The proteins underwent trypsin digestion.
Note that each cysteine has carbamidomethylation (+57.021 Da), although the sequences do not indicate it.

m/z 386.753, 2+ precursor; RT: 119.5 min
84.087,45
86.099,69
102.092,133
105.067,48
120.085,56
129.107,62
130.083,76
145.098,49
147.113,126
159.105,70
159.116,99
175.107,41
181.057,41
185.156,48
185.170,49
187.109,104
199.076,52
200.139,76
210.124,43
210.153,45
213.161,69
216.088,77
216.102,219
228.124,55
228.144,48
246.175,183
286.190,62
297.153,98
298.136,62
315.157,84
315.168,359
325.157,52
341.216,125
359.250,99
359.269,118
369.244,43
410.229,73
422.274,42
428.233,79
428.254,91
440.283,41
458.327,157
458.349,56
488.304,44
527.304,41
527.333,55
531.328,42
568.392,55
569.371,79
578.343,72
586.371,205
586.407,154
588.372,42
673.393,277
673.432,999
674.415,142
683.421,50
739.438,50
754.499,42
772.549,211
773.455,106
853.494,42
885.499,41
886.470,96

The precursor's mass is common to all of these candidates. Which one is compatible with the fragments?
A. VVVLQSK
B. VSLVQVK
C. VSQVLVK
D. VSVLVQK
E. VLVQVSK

Choose C, VSQVLVK.

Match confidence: very high, 99%
Fragment ions:
m/z 673.432: y6
m/z 315.168: b3
m/z 216.102: int SQ
m/z 246.175: y2
m/z 458.327: y4
m/z 586.407: y5
m/z 147.113: y1
m/z 341.216: int QVL
m/z 359.269: y3
m/z 187.109: b2
m/z 159.116: a2
m/z 297.153: b3-H2O
m/z 428.254: int SQVL
m/z 569.371: y5-NH3
m/z 130.083: y1-NH3
m/z 86.099: L/I immonium
m/z 213.161: int VL
m/z 298.136: b3-NH3
m/z 527.333: b5
m/z 185.170: int VL-CO
m/z 440.283: int QVLV